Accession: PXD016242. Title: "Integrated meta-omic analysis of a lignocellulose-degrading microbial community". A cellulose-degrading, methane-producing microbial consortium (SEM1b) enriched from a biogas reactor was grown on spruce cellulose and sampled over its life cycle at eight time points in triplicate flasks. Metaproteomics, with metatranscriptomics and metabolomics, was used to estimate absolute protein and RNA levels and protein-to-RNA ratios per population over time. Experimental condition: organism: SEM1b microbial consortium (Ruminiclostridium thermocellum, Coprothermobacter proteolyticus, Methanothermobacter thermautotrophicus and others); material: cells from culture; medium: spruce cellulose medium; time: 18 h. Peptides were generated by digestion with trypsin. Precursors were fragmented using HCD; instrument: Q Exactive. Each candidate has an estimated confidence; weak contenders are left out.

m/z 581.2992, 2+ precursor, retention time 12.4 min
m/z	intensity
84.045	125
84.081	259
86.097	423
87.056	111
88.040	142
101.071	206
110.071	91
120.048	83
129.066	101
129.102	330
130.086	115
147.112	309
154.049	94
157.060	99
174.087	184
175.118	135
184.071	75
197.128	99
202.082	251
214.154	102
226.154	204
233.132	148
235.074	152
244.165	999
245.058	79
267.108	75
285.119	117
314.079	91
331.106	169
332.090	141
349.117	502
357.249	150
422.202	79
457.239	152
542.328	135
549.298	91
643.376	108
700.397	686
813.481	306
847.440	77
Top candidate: NSM(ox)IGTGQLPK
Posterior probability: 99%
Modifications: oxidation on M3
Intensity explained: 79%
Bonds covered: 8 of 10
Protein's organism: Acetivibrio thermocellus
Measured neutral mass: 1160.584 Da
Order taken from the database: N1-S2, G7-Q8
Fragment annotation:
y2 244.165
y7 700.397
b3 349.117
Imm-L/I 86.097
y1-H2O 129.102
y1 147.112
y8 813.481
Imm-K-NH3 84.081
b2 202.082
Imm-Q 101.071
y2-H2O 226.154
a2 174.087
b3-H2O 331.106
int(SM(ox)) 235.074
y3 357.249
b3-NH3 332.090
y5 542.328
Imm-Q-NH3 84.045
b3-CH4SO 285.119
y1-NH3 130.086
a1 87.056
y6 643.376
precursor-CH4SO++ 549.298
b2-H2O 184.071